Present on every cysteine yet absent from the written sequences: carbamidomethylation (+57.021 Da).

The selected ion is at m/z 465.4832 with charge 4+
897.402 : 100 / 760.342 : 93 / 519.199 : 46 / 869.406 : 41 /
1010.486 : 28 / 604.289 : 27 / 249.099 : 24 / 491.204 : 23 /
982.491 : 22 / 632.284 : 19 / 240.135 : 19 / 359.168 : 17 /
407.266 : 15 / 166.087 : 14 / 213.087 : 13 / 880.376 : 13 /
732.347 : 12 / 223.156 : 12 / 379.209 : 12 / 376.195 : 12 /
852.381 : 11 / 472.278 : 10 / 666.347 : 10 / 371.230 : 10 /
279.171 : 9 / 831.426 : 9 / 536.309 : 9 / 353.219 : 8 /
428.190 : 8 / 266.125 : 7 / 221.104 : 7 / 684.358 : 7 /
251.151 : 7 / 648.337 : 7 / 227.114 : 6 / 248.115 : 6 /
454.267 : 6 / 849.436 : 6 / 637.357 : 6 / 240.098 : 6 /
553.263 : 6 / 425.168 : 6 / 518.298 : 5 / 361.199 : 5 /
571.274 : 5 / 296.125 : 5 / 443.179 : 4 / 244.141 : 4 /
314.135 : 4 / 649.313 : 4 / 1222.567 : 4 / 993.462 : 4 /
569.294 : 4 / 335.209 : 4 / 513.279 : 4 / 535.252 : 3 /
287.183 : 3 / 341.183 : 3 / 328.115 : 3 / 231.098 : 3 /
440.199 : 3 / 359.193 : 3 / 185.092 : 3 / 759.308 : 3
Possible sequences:
  SRDCIQHIPDTEKLF (0.99)
Formula: C80H127N23O26S
Explained intensity: 80%
Cleavages seen: 12 of 14
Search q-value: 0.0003
Taxon: Caenorhabditis elegans
Measured neutral mass: 1857.904 Da
Labelled peaks: b7 (897.402) | b6 (760.342) | b4 (519.199) | a7 (869.406) | b8 (1010.486) | a5 (604.289) | a4 (491.204) | a8 (982.491) | b5 (632.284) | b3 (359.168) | y3 (407.266) | y1 (166.087) | internal-PD (213.087) | b7-NH3 (880.376) | a6 (732.347) | internal-HI-CO (223.156) | internal-IQH (379.209) | internal-TEKL (472.278) | internal-EKL (371.230) | y2 (279.171) | y7-H2O (831.426) | y4 (536.309) | internal-EKL-H2O (353.219) | internal-QH (266.125) | internal-PDTEKL (684.358) | internal-HI (251.151) | b2-NH3 (227.114) | y7 (849.436) | y5 (637.357) | y4-H2O (518.298) | internal-PDTEK (571.274) | internal-PDT-H2O (296.125) | internal-PDTE (443.179) | b2 (244.141) | internal-PDT (314.135) | b10 (1222.567) | b8-NH3 (993.462) | internal-TEK-H2O (341.183) | internal-TE (231.098) | b7-H2O²⁺ (440.199) | internal-TEK (359.193) | internal-PD-CO (185.092)

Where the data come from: The sample comes from Caenorhabditis elegans. Conditions of this sample: strain: syp-4::ha(ie29); gfp::cosa-1(meIs8); genotype: HA-tagged SYP-4, GFP-tagged COSA-1; material: meiotic nuclei from germline; time: young adult (48 hours after L1); medium: peptone-enriched nematode growth medium with E. coli OP50; treatment: bait: anti-HA antibody (SYP-4::HA); extract: anti-HA immunoprecipitation, in-gel digestion. The sample was digested using chymotrypsin.